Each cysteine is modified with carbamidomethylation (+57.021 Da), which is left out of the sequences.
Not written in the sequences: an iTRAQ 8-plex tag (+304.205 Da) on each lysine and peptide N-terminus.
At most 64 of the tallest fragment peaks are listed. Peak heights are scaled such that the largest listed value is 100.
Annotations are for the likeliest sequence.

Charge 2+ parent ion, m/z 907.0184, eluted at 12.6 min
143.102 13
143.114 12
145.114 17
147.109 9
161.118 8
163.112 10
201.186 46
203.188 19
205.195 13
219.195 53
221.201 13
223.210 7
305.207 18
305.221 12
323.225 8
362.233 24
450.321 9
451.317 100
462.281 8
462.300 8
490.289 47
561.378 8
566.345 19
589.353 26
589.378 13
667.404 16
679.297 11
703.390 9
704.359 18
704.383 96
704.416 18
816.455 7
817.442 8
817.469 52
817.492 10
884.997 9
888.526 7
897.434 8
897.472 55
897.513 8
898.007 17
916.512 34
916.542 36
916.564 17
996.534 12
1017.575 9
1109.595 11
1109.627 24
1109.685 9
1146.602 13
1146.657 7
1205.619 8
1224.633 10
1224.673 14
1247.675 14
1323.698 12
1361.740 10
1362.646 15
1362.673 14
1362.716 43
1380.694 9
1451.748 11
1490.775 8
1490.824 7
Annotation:
362.23: b1
451.32: y1
462.30: a2
490.29: b2
566.35: y2
589.35: b3
667.40: y3
704.38: b4
817.47: b5
897.47: y5
898.01: prec-18(2+)
916.54: b6
996.53: y6
1017.58: b7
1109.63: y7
1224.67: y8
1247.68: b9
1362.72: b10
Match: GQVDLVTETDK
Reliability: 99%
Close rivals: -
Calculated monoisotopic mass: 1812.0090 Da
Error: +7.3 ppm
Intensity explained: 50%
Backbone bonds with an ion: 10 of 10
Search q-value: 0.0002
Observed mass: 1812.022 Da
Order not shown by the fragments: none

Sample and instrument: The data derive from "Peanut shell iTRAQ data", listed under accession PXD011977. The sample material stems from Arachis hypogaea. The protein sample was treated with trypsin for digestion. Source instrument: TripleTOF 5600.